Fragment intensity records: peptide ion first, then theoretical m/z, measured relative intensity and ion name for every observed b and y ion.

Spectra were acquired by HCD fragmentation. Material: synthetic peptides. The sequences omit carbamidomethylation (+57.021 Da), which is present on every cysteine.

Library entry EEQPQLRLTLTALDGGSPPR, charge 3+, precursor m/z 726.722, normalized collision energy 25
    175.119 / 40 (y1)
    259.092 / 90 (b2)
    369.224 / 310 (y3)
    387.151 / 130 (b3)
    399.709 / 30 (y8 2+)
    435.227 / 40 (y9 2+)
    456.257 / 90 (y4)
    485.751 / 70 (y10 2+)
    513.278 / 130 (y5)
    548.293 / 80 (b9 2+)
    570.299 / 619 (y6)
    604.835 / 80 (b10 2+)
    649.359 / 60 (y13 2+)
    655.359 / 170 (b11 2+)
    685.326 / 969 (y7)
    690.878 / 250 (b12 2+)
    747.420 / 100 (b13 2+)
    783.952 / 40 (y15 2+)
    798.410 / 490 (y8)
    869.448 / 240 (y9)
    881.448 / 40 (b7)
    896.507 / 999 (y17 2+)
    905.471 / 60 (b17 2+)
    960.537 / 110 (y18 2+)
    970.495 / 210 (y10)
    994.532 / 70 (b8)
    1083.579 / 70 (y11)
    1095.579 / 60 (b9)
    1208.663 / 60 (b10)
    1380.748 / 50 (b12)

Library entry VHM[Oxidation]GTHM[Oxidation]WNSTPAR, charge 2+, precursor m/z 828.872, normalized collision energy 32
    175.119 / 178 (y1)
    237.135 / 999 (b2)
    343.209 / 410 (y3)
    384.170 / 250 (b3)
    444.257 / 143 (y4)
    531.289 / 214 (y5)
    542.239 / 71 (b5)
    645.331 / 250 (y6)
    679.298 / 500 (b6)
    710.808 / 428 (y12 2+)
    779.338 / 606 (y13 2+)
    831.411 / 357 (y7)
    978.446 / 178 (y8)
    1115.505 / 143 (y9)
    1213.488 / 107 (b10)
    1273.574 / 268 (y11)
    1420.610 / 107 (y12)

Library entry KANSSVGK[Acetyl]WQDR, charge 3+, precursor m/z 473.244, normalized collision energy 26
    175.119 / 90 (y1)
    244.627 / 30 (b5 2+)
    290.146 / 130 (y2)
    302.646 / 90 (y4 2+)
    314.182 / 10 (b3)
    387.698 / 90 (y5 2+)
    407.725 / 30 (b8 2+)
    416.209 / 60 (y6 2+)
    418.204 / 390 (y3)
    465.743 / 20 (y7 2+)
    488.246 / 170 (b5)
    500.764 / 10 (b9 2+)
    587.315 / 120 (b6)
    604.284 / 999 (y4)
    644.336 / 90 (b7)
    774.389 / 90 (y5)
    814.442 / 210 (b8)
    831.411 / 360 (y6)
    930.479 / 10 (y7)
    1000.521 / 20 (b9)

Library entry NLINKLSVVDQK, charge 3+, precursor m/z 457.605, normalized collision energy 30
    147.113 / 160 (y1)
    228.134 / 40 (b2)
    245.137 / 40 (y4 2+)
    275.171 / 529 (y2)
    292.182 / 60 (b5 2+)
    294.671 / 20 (y5 2+)
    341.218 / 70 (b3)
    390.198 / 500 (y3)
    489.267 / 879 (y4)
    515.798 / 90 (y9 2+)
    572.340 / 30 (y10 2+)
    583.356 / 220 (b5)
    588.335 / 400 (y5)
    628.882 / 20 (y11 2+)
    675.367 / 999 (y6)
    696.440 / 60 (b6)
    783.472 / 90 (b7)
    788.451 / 380 (y7)
    882.541 / 30 (b8)
    1030.589 / 20 (y9)

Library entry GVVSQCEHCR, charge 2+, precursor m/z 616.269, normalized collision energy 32
    157.097 / 280 (b2)
    175.119 / 100 (y1)
    256.166 / 200 (b3)
    335.150 / 200 (y2)
    381.145 / 50 (y5 2+)
    445.174 / 50 (y6 2+)
    472.209 / 200 (y3)
    488.690 / 589 (y7 2+)
    529.213 / 40 (b9 2+)
    538.224 / 529 (y8 2+)
    601.251 / 160 (y4)
    761.282 / 500 (y5)
    889.340 / 240 (y6)
    976.372 / 999 (y7)
    1057.419 / 40 (b9)
    1075.441 / 310 (y8)

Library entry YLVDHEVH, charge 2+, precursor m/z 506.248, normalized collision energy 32
    156.077 / 480 (y1)
    255.145 / 270 (y2)
    261.127 / 110 (y4 2+)
    277.155 / 709 (b2)
    318.640 / 100 (y5 2+)
    368.175 / 270 (y6 2+)
    384.188 / 180 (y3)
    424.717 / 310 (y7 2+)
    521.247 / 310 (y4)
    636.274 / 500 (y5)
    735.342 / 999 (y6)
    757.352 / 130 (b6)
    848.426 / 110 (y7)

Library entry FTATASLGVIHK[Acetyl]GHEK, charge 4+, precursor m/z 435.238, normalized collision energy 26
    147.113 / 50 (y1)
    249.123 / 60 (b2)
    276.155 / 20 (y2)
    320.160 / 10 (b3)
    349.530 / 40 (y9 3+)
    387.224 / 20 (y10 3+)
    389.204 / 170 (y6 2+)
    421.208 / 20 (b4)
    445.746 / 220 (y7 2+)
    470.236 / 60 (y4)
    492.245 / 20 (b5)
    495.280 / 80 (y8 2+)
    523.791 / 999 (y9 2+)
    579.277 / 50 (b6)
    580.333 / 210 (y10 2+)
    623.849 / 200 (y11 2+)
    640.341 / 100 (y5)
    659.367 / 110 (y12 2+)
    709.891 / 70 (y13 2+)
    777.400 / 130 (y6)
    890.484 / 60 (y7)
    1046.574 / 10 (y9)

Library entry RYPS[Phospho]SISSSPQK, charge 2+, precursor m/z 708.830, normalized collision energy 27
    147.113 / 350 (y1)
    320.172 / 460 (b2)
    372.224 / 999 (y3)
    436.189 / 110 (b7 2+)
    459.256 / 290 (y4)
    546.288 / 220 (y5)
    633.320 / 430 (y6)
    746.404 / 430 (y7)
    1045.435 / 270 (b9)
    1097.487 / 390 (y10)
    1270.546 / 260 (b11)